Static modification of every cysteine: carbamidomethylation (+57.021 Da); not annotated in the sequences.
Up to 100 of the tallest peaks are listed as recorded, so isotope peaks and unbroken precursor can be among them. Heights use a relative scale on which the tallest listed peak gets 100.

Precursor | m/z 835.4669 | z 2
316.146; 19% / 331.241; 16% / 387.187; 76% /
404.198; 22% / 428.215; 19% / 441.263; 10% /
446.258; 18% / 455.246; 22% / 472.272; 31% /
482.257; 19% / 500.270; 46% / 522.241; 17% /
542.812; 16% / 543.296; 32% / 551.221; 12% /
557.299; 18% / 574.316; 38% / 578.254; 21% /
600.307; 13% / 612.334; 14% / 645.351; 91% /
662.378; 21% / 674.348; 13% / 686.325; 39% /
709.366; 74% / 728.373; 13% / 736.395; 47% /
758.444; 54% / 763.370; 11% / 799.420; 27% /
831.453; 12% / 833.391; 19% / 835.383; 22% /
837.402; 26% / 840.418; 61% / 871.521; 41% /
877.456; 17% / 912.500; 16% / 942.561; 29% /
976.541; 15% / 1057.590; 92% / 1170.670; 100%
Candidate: ISDAILDALIAQDK[+56.0262]K
P(correct): 90%
Close rivals: none
Modifications: propionylation on K14; Molecular formula: C74H128N18O25; Precursor mass error: -6.3 ppm; Explained intensity: 57%; Bond coverage: 10 of 14; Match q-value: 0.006; Measured neutral mass: 1668.919 Da
Assigned peaks:
- 316.15: b3
- 387.19: b4
- 428.22: internal QDK[+56.0262]
- 446.26: y3
- 472.27: a5
- 482.26: b5-H2O
- 500.27: b5
- 557.30: y4-NH3
- 574.32: y4
- 645.35: y5
- 728.37: b7
- 758.44: y6
- 799.42: b8
- 871.52: y7
- 912.50: b9
- 942.56: y8
- 1057.59: y9
- 1170.67: y10

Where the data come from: The digest was prepared with trypsin.